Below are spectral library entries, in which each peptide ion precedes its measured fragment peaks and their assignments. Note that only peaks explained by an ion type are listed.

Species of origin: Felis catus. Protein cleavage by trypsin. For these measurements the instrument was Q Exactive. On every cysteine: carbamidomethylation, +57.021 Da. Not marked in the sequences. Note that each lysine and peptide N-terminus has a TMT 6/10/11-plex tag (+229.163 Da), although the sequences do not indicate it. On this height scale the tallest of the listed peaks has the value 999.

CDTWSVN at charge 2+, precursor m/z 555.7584
116.03:82 = y1-17
133.06:999 = y1
159.09:332 = imm W
159.11:230 = internal SV-28
187.11:62 = internal SV
215.10:34 = y2-17
230.17:619 = whole tag
232.13:107 = y2
362.21:62 = a1
390.20:192 = b1
505.23:635 = b2
578.28:69 = a3
588.27:68 = b3-18
606.28:470 = b3
764.36:177 = a4
792.36:229 = b4
851.39:107 = a5
861.38:531 = b5-18
879.38:238 = b5
Reliability: 0.99